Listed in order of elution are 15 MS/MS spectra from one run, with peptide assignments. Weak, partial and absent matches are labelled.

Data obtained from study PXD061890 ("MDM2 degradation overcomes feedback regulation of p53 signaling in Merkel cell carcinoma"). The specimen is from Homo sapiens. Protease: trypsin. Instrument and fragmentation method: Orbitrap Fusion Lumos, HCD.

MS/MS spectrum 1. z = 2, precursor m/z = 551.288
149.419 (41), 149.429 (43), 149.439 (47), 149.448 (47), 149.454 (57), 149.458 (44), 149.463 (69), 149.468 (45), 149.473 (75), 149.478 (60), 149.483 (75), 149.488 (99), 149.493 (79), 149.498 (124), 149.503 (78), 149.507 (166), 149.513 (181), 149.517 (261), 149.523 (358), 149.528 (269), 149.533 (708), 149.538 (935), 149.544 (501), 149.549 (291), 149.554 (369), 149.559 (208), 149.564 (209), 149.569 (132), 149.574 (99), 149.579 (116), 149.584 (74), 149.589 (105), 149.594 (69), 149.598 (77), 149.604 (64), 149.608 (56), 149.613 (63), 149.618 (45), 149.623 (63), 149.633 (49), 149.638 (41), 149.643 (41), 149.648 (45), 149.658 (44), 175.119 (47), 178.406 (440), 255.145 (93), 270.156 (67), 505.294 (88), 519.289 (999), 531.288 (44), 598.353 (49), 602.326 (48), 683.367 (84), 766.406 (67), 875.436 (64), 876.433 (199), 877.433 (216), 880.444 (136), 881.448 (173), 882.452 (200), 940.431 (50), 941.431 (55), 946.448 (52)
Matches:
* [+304.2071]-TGYGM[+15.9949]PR 0.30
* anything else 0.70
Fragment ions:
175.12 y1+ +R
683.37 b4+
255.15 y2-NH3+
766.41 b5-CH4SO+
598.35 a3+
519.29 precursor-CH4SO++

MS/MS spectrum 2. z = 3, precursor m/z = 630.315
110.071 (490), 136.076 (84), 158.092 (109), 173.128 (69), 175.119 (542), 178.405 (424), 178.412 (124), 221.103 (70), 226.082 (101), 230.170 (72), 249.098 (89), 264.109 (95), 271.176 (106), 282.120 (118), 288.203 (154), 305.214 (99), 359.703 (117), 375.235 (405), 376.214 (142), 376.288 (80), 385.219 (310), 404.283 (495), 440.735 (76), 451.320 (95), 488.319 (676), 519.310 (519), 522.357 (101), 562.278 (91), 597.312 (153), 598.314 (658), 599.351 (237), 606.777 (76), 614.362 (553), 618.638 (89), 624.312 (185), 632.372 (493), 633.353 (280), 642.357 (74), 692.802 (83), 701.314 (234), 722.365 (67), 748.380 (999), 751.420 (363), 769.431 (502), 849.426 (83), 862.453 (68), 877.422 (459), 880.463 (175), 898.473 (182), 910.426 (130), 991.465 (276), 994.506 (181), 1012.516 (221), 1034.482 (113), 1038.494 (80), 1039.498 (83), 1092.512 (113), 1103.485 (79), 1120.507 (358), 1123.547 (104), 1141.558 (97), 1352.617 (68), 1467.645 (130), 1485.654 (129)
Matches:
* [+304.2071]-VDNDENEH[+15.9949]QLSLR 0.60
* anything else 0.40
Fragment ions:
175.12 y1+ +R
288.20 y2+ +L
375.24 y3+ +S
488.32 y4+ +L
769.43 y6+ +H[+15.9949]Q
385.22 y6++
898.47 y7+ +E
1012.52 y8+ +N
1141.56 y9+ +E
1485.65 y12+ +DND
404.28 b1+ +[+304.2071]-V
519.31 b2+ +D
633.35 b3+ +N
748.38 b4+ +D
877.42 b5+ +E
991.47 b6+ +N
1120.51 b7+ +E
701.31 b9++ +H[+15.9949]Q
158.09 y1-NH3+
271.18 y2-NH3+
599.35 y5-NH3+
751.42 y6-H2O+
376.21 y6-H2O++
880.46 y7-H2O+
440.74 y7-H2O++
994.51 y8-H2O+
1123.55 y9-H2O+
562.28 y9-H2O++
1352.62 y11-H2O+
1467.65 y12-H2O+
1103.49 b7-NH3+
692.80 b9-NH3++
376.29 a1+
849.43 a5+
1092.51 a7+
624.31 precursor-H2O+++
282.12 internal H[+15.9949]Q
110.07 imm(H)
305.21 intact tag

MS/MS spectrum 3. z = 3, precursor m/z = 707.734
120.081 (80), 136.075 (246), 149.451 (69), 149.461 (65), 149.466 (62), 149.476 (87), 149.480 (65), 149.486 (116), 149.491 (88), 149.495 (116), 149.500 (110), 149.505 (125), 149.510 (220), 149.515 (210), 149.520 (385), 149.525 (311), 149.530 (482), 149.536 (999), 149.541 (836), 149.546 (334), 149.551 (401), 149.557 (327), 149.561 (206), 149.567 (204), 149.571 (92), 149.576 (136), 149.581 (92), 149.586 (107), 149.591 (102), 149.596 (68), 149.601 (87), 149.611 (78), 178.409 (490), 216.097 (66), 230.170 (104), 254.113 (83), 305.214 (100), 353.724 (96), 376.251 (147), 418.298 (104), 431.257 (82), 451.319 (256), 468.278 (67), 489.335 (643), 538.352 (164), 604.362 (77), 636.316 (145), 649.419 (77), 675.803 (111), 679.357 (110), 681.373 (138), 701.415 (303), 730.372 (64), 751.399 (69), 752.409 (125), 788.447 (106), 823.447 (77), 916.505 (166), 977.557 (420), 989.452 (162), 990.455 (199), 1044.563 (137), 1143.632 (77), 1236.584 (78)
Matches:
* [+304.2071]-ALPDSQQVPSSPASK[+304.2071] at M+1 0.99
Order not shown by the fragments: P3-D4, P9-S11, P12-A13
Fragment ions:
451.32 y1+ +K[+304.2071]
538.35 y2+ +S
353.72 y4++ +PA
977.56 y7+ +PSS
376.25 b1+ +[+304.2071]-A
489.34 b2+ +L
701.42 b4+ +PD
788.45 b5+ +S
916.51 b6+ +Q
1044.56 b7+ +Q
1143.63 b8+ +V
305.21 intact tag

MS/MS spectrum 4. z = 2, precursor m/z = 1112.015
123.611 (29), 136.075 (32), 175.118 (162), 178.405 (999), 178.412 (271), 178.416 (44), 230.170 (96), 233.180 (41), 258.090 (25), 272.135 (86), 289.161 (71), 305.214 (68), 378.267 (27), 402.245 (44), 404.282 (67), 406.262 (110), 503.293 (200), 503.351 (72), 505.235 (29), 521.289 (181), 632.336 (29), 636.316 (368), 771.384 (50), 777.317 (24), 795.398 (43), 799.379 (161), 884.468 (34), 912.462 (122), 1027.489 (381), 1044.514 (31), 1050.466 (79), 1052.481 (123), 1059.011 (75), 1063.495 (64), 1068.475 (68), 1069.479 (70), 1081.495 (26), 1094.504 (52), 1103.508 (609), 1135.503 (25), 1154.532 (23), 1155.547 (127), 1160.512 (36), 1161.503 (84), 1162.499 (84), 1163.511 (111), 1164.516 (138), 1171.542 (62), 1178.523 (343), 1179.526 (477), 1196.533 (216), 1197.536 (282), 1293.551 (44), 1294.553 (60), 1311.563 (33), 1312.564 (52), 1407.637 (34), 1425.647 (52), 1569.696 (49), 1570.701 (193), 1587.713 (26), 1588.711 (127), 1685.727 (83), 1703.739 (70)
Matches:
* [+304.2071]-TDDYLDQP[+15.9949]C[+57.0215]YETINR 0.75
* anything else 0.25
Fragment ions:
175.12 y1+ +R
289.16 y2+ +N
402.25 y3+ +I
503.29 y4+ +T
632.34 y5+ +E
795.40 y6+ +Y
1068.48 y8+ +P[+15.9949]C[+57.0215]
1196.53 y9+ +Q
1311.56 y10+ +D
1587.71 y12+ +YL
406.26 b1+ +[+304.2071]-T
521.29 b2+ +D
636.32 b3+ +D
799.38 b4+ +Y
912.46 b5+ +L
1027.49 b6+ +D
1155.55 b7+ +Q
272.14 y2-NH3+
1050.47 y8-H2O+
1178.52 y9-H2O+
1293.55 y10-H2O+
1569.70 y12-H2O+
378.27 a1+
771.38 a4+
884.47 a5+
1103.51 precursor-NH3++
136.08 imm(Y)
305.21 intact tag
1069.48 y8+ isotope
1179.53 y9-H2O+ isotope
1197.54 y9+ isotope
1294.55 y10-H2O+ isotope
1312.56 y10+ isotope

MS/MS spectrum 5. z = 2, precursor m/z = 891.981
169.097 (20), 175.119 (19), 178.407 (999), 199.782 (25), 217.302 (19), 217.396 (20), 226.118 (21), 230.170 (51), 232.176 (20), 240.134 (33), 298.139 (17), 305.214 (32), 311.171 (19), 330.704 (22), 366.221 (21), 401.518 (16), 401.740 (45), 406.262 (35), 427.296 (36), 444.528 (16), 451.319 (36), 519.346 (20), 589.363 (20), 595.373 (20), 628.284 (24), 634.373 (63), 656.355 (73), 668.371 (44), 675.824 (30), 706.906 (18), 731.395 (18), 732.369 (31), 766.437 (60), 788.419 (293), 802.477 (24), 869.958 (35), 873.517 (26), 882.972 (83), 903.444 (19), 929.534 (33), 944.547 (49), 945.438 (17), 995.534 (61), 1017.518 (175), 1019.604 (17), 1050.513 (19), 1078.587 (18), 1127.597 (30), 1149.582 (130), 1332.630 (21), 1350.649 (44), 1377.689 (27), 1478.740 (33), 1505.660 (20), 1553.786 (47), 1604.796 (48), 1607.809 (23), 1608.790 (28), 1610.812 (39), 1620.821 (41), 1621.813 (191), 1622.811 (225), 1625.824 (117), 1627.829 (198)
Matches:
* [+304.2071]-TIDVFDGNSGK[+304.2071] and a sodium ion in place of a proton (+21.982 Da), position not fixed by the fragments 0.90
Fragment ions:
451.32 y1+ +K[+304.2071]
595.37 y3+ +SG
766.44 y5+ +GN
903.44 y6+ +D[+21.9819]
1050.51 y7+ +F
1149.58 y8+ +V
1377.69 y10+ +ID
406.26 b1+ +[+304.2071]-T
519.35 b2+ +I
634.37 b3+ +D
1017.52 b6+ +VFD[+21.9819]
1332.63 b10+
882.97 precursor-H2O++
305.21 intact tag

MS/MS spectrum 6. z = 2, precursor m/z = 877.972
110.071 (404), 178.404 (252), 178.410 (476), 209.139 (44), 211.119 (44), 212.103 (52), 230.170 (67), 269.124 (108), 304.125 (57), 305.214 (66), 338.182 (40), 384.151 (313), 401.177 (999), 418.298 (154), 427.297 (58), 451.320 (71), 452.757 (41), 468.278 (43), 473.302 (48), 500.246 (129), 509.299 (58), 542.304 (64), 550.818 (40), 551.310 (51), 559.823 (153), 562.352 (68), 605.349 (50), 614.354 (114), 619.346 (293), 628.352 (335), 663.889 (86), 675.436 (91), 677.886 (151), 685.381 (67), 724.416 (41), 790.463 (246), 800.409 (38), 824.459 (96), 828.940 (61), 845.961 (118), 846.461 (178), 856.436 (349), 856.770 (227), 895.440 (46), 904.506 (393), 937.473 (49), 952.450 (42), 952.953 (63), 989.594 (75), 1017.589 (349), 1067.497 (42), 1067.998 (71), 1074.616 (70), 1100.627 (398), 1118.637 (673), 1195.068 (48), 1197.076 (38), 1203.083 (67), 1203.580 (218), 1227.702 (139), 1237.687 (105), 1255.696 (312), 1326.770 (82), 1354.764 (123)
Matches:
* [+304.2071]-IGSLDNITHVPGGGN 0.99
Order not shown by the fragments: G2-S3, G12-N15
Fragment ions:
304.13 y4+
401.18 y5+ +P
500.25 y6+ +V
418.30 b1+ +[+304.2071]-I
562.35 b3+ +GS
675.44 b4+ +L
790.46 b5+ +D
904.51 b6+ +N
1017.59 b7+ +I
1118.64 b8+ +T
1255.70 b9+ +H
628.35 b9++
1354.76 b10+ +V
677.89 b10++
384.15 y5-NH3+
1100.63 b8-H2O+
1237.69 b9-H2O+
619.35 b9-H2O++
989.59 a7+
1227.70 a9+
1326.77 a10+
212.10 internal PGG
269.12 internal PGGG
338.18 internal THV
110.07 imm(H)
305.21 intact tag

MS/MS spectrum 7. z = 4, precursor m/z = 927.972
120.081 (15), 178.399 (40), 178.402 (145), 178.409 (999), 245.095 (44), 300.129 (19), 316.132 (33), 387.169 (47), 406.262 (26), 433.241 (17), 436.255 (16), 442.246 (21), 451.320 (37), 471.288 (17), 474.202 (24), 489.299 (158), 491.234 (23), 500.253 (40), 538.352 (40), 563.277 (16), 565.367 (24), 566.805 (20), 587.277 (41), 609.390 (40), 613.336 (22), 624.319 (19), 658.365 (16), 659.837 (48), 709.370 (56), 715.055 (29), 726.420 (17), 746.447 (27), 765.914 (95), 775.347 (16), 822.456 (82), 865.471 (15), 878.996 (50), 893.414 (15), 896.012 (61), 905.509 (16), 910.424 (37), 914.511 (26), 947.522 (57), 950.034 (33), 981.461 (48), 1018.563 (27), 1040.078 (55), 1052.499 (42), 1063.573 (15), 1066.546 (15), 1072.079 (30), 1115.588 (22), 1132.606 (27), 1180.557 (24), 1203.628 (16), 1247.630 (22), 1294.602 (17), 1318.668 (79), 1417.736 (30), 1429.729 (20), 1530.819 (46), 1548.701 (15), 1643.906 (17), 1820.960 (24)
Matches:
* [+304.2071]-TT[+79.9663]PPEAAQNGQSPM[+15.9949]AALILVADNAGGSHASK[+304.2071] 0.95
Order not shown by the fragments: P3-E5, G10-Q11, P13-M14, G25-S27
Fragment ions:
451.32 y1+ +K[+304.2071]
538.35 y2+ +S
609.39 y3+ +A
746.45 y4+ +H
947.52 y7+ +GGS
1018.56 y8+ +A
1132.61 y9+ +N
566.81 y9++
1247.63 y10+ +D
624.32 y10++
1318.67 y11+ +A
659.84 y11++
1417.74 y12+ +V
709.37 y12++
1530.82 y13+ +L
765.91 y13++
1643.91 y14+ +I
822.46 y14++
879.00 y15++ +L
914.51 y16++ +A
950.03 y17++ +A
1072.08 y19++ +PM[+15.9949]
715.06 y19+++
1115.59 y20++ +S
406.26 b1+ +[+304.2071]-T
587.28 b2+ +T[+79.9663]
910.42 b5+ +PPE
981.46 b6+ +A
1052.50 b7+ +A
1180.56 b8+ +Q
1294.60 b9+ +N
905.51 y16-H2O++
1040.08 y19-CH4SO++
1063.57 y19-NH3++
489.30 b2-H3PO4+
1548.70 b12-H2O+
245.10 internal PM[+15.9949]
300.13 internal QNG
316.13 internal PM[+15.9949]A
387.17 internal PM[+15.9949]AA
500.25 internal PM[+15.9949]AAL
613.34 internal PM[+15.9949]AALI

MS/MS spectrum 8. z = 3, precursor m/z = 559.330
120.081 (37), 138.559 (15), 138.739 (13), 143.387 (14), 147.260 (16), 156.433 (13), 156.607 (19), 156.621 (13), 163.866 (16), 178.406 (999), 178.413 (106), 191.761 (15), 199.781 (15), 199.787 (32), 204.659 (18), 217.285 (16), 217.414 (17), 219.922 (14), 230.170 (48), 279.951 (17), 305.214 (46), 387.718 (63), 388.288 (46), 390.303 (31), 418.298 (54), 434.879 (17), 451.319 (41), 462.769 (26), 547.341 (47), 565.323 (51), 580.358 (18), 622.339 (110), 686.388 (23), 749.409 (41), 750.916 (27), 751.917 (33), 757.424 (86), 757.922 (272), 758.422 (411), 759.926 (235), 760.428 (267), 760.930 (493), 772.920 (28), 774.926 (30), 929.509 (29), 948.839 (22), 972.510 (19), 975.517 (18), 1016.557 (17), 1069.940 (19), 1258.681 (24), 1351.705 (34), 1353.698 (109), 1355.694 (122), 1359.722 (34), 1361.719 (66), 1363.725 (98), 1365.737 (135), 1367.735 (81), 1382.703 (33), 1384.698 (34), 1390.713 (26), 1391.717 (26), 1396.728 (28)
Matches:
* [+304.2071]-IELLEATEK[+304.2071] with a sodium ion in place of a proton (+21.982 Da); the site is not settled 0.40
* anything else 0.60
Fragment ions:
451.32 y1+ +K[+304.2071]
580.36 y2+ +E
1016.56 y6+
565.32 y7++ +L
1258.68 y8+ +E
418.30 b1+ +[+304.2071]-I
547.34 b2+ +E
390.30 a1+
305.21 intact tag

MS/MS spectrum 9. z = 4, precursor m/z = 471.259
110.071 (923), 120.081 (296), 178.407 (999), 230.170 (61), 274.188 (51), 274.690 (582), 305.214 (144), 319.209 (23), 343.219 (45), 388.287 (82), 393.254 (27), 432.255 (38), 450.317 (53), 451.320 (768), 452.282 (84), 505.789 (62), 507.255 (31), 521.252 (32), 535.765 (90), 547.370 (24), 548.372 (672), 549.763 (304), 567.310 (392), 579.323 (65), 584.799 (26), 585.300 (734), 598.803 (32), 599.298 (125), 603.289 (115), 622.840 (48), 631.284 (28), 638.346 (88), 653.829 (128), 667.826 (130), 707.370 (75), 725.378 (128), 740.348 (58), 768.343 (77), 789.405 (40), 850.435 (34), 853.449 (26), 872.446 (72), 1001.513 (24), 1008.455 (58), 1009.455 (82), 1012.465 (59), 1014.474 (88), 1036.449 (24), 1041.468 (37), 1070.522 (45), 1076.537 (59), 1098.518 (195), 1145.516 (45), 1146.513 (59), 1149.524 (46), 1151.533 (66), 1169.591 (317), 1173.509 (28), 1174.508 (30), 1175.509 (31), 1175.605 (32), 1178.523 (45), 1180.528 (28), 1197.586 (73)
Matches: unassigned

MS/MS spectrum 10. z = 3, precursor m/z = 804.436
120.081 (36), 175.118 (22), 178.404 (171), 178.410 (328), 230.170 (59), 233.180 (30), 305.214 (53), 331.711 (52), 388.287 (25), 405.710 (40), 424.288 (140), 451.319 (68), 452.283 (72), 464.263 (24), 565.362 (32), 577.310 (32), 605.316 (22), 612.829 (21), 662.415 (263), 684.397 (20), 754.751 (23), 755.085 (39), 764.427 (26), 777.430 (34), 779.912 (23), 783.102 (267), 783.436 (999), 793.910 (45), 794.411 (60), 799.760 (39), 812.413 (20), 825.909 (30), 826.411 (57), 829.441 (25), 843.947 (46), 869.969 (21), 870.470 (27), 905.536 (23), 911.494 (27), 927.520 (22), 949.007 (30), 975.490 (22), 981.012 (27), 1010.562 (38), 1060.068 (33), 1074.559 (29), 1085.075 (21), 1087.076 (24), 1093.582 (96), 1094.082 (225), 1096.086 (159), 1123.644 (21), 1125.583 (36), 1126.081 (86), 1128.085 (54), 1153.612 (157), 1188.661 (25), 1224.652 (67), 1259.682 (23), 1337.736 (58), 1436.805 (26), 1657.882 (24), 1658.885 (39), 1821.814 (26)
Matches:
* [+304.2071]-FM[+15.9949]QTFVLAPEGSVPNK[+304.2071], carrying a sodium ion in place of a proton (+21.982 Da) at an undetermined site 0.90
Fragment ions:
451.32 y1+ +K[+304.2071]
565.36 y2+ +N
662.42 y3+ +P
331.71 y3++
905.54 y6+ +GSV
1153.61 y8+ +PE[+21.9819]
577.31 y8++
1224.65 y9+ +A
612.83 y9++
1337.74 y10+ +L
1436.81 y11+ +V
452.28 b1+ +[+304.2071]-F
975.49 b5+
1074.56 b6+ +V
783.44 y12-H2O++
764.43 b4-CH4SO+
911.49 b5-CH4SO+
1010.56 b6-CH4SO+
1123.64 b7-CH4SO+
424.29 a1+
783.10 precursor-CH4SO+++
120.08 imm(F)
305.21 intact tag

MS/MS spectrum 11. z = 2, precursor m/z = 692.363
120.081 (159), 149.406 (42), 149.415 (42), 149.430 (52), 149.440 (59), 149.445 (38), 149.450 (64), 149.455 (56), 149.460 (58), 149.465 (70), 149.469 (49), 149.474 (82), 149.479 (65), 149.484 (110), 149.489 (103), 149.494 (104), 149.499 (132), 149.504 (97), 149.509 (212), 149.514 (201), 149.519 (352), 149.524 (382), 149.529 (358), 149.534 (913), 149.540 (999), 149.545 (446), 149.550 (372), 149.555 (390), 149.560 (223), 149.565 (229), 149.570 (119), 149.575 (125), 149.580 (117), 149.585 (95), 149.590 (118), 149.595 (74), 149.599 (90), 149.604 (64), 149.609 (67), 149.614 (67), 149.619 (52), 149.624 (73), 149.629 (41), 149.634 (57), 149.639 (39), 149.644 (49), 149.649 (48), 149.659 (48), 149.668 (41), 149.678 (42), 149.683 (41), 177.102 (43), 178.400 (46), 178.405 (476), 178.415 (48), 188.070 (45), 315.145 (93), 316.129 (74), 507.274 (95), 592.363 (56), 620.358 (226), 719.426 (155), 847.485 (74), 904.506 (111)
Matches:
* [+304.2071]-DSIVQGFQW 0.55
* anything else 0.45
Fragment ions:
507.27 b2+ +[+304.2071]-DS
620.36 b3+ +I
719.43 b4+ +V
847.49 b5+ +Q
904.51 b6+ +G
315.15 y2-H2O+
316.13 y2-NH3+
592.36 a3+
120.08 imm(F)

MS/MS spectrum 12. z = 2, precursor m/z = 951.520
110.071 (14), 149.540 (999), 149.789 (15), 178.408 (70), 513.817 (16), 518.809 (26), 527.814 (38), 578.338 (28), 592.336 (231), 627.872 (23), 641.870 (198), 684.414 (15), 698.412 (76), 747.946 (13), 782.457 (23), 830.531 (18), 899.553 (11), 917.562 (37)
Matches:
* [+304.2071]-LIEGLSHEVIVSAAC[+57.0215] 0.99
Order not shown by the fragments: L1-L5, S12-C15
Fragment ions:
830.53 b5+
917.56 b6+ +S
527.81 b7++ +H
592.34 b8++ +E
641.87 b9++ +V
698.41 b10++ +I
747.95 b11++ +V
899.55 b6-H2O+
518.81 b7-H2O++
782.46 b12-H2O++
110.07 imm(H)

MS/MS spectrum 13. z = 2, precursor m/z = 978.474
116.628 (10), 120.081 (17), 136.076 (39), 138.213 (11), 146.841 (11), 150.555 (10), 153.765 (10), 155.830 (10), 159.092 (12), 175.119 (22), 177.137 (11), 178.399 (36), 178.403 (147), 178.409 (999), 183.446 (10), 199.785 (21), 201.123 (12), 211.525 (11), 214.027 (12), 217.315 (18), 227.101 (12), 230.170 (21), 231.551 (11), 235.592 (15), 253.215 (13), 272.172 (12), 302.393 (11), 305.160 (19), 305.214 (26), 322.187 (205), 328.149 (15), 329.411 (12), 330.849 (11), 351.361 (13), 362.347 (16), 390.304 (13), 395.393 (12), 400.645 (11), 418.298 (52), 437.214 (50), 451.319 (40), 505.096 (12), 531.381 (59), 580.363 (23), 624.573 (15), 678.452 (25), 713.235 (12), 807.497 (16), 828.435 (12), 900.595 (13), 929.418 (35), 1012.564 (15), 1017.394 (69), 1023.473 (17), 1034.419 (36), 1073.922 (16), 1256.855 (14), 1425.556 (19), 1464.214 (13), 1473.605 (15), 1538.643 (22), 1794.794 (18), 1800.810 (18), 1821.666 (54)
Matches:
* [+304.2071]-LLFEDW[+31.9898]TYDDFR 0.85
* anything else 0.15
Order not shown by the fragments: W6-D9
Fragment ions:
175.12 y1+ +R
322.19 y2+ +F
437.21 y3+ +D
1034.42 y7+
1425.56 y10+ +FED
1538.64 y11+ +L
418.30 b1+ +[+304.2071]-L
531.38 b2+ +L
678.45 b3+ +F
807.50 b4+ +E
305.16 y2-NH3+
1017.39 y7-NH3+
390.30 a1+
120.08 imm(F)
136.08 imm(Y)
159.09 imm(W)
305.21 intact tag

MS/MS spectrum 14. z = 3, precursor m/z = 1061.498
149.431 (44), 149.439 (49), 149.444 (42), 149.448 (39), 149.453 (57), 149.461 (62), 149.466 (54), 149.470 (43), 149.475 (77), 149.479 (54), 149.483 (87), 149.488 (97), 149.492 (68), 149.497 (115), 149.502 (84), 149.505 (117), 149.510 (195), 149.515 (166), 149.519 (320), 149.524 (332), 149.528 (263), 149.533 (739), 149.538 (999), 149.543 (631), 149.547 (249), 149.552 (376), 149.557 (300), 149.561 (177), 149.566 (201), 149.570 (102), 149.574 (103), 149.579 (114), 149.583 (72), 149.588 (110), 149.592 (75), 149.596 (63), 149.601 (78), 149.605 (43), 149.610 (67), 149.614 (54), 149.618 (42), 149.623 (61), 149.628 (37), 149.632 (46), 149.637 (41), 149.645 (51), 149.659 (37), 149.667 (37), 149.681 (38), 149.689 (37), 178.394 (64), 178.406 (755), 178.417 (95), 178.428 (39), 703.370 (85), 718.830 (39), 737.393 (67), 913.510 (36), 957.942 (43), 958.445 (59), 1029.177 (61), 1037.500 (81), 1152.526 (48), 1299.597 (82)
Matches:
* [+304.2071]-SQS[+79.9663]NPILGSPFFSHFDGQDSYAAAVR 0.40
* [+304.2071]-S[+79.9663]QSNPILGSPFFSHFDGQDSYAAAVR 0.20
* [+304.2071]-SQSNPILGS[+79.9663]PFFSHFDGQDSYAAAVR 0.15
* anything else 0.25
Too few site-determining ions to place the modification firmly.
Fragment ions (first sequence):
737.39 y7+
1037.50 y10+ +GQD
1152.53 y11+ +D
1299.60 y12+ +F
718.83 y13++ +H
957.94 y17++
703.37 b4-H3PO4+
913.51 b6-H3PO4+
958.45 y17++ isotope

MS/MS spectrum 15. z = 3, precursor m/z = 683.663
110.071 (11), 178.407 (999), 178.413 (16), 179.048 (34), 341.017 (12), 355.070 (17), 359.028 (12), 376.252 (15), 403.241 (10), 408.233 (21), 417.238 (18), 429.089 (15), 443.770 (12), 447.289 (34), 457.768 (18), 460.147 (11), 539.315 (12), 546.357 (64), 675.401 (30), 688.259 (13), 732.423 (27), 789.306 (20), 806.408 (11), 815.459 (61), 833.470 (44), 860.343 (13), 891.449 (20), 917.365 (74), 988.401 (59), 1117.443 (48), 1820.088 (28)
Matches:
* [+304.2071]-AAVEGTVEAGATVESTAC[+57.0215], carrying a sodium ion in place of a proton (+21.982 Da) at an undetermined site 0.90
Fragment ions:
179.05 y1+ +C[+57.0215]
688.26 y6+
789.31 y7+ +T
860.34 y8+ +A
917.37 y9+ +G
988.40 y10+ +A
1117.44 y11+ +E
376.25 b1+ +[+304.2071]-A
447.29 b2+ +A
546.36 b3+ +V
675.40 b4+ +E
732.42 b5+ +G
833.47 b6+ +T
815.46 b6-H2O+